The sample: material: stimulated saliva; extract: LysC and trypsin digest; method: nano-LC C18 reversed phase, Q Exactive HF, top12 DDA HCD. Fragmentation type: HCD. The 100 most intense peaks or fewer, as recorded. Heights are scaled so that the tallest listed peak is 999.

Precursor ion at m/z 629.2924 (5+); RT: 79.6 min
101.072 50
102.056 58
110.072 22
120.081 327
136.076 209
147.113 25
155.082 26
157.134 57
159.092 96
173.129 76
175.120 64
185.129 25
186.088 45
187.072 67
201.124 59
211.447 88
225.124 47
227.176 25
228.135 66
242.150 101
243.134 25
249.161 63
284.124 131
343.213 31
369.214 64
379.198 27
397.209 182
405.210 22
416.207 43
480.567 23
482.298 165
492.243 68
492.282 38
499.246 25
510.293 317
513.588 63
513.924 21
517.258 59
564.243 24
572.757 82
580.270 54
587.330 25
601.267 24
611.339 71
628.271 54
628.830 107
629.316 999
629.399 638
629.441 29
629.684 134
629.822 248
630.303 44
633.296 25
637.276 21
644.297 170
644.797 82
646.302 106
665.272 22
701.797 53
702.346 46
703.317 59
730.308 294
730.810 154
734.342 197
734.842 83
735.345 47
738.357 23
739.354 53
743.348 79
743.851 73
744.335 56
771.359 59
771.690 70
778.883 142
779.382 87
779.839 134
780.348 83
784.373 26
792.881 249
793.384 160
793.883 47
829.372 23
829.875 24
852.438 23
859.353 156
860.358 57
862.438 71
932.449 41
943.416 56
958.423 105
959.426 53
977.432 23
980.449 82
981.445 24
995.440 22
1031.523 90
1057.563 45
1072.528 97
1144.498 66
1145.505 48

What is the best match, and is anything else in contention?
RC[Carbamidomethyl]VTEGQGDRQPTVVGEEWVDDHSRET
Certainty: firm, 99%
Next best: none found

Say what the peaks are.
405.21 = y3; 492.24 = y4; 744.34 = y6; 859.35 = y7; 958.42 = y8; 1144.50 = y9; 572.76 = y9++; 637.28 = y10++; 701.80 = y11++; 730.31 = y12++; 779.84 = y13++; 829.37 = y14++; 771.36 = y20+++; 416.21 = b3; 517.26 = b4; 646.30 = b5; 703.32 = b6; 580.27 = b10++; 644.30 = b11++; 743.35 = b13++; 792.88 = b14++; 102.06 = y1-H2O; 564.24 = y9-NH3++; 499.25 = b4-H2O; 734.34 = b13-H2O++; 784.37 = b14-NH3++; 101.07 = immonium Q; 110.07 = immonium H; 159.09 = immonium W; 644.80 = b11++ isotope; 730.81 = y12++ isotope; 734.84 = b13-H2O++ isotope; 735.35 = b13-H2O++ 2nd isotope; 743.85 = b13++ isotope; 771.69 = y20+++ isotope; 780.35 = y13++ isotope; 793.38 = b14++ isotope; 793.88 = b14++ 2nd isotope; 829.88 = y14++ isotope; 860.36 = y7 isotope; 959.43 = y8 isotope; 1145.51 = y9 isotope

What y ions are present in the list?
y3, y4, y6, y7, y8, y9, y10, y11, y12, y13, y14 and y20.

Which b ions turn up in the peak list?
b3, b4, b5, b6, b10, b11, b13 and b14.